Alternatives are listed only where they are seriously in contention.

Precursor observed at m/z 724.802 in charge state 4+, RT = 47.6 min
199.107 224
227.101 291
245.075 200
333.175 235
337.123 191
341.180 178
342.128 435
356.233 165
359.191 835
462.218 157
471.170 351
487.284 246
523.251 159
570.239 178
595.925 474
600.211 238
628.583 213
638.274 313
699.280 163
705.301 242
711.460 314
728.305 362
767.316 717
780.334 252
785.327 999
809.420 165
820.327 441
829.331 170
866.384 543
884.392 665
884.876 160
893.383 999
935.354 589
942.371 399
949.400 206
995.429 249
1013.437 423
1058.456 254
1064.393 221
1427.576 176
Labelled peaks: y3 +PDK (359.191), y4 +K (487.284), y13^2 (829.331), y15^2 +PE (942.371), y15^3 (628.583), b7 (785.327), b8 +V (884.392), b9 +E (1013.437), y3-H2O (341.180), y9-H3PO4 (1058.456), y13-H3PO4^2 (780.334), y15-H3PO4^2 (893.383), b5-H2O (523.251), b6-H2O (638.274), b7-H2O (767.316), b8-H2O (866.384), b9-H2O (995.429), int(PE-CO) (199.107), int(PE) (227.101), int(ED) (245.075), int(PED) (342.128), int(PEDE) (471.170), int(PEDEV) (570.239), int(PEDEE) (600.211), int(PEDEVE) (699.280), int(PEDEEK) (728.305)
Best hit: EGKPEDEVEPEDEEKS(ph)DEEEKPDK, probability 90%
Mods: phosphorylation on S16
Molecular formula: C115H179N28O57P
Monoisotopic mass: 2895.1706 Da
Measured neutral mass: 2895.179 Da

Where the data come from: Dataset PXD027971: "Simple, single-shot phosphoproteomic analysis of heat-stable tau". The study covers Macaca mulatta and Rattus norvegicus. Proteolytic enzyme: trypsin. The measurements were made on Q Exactive.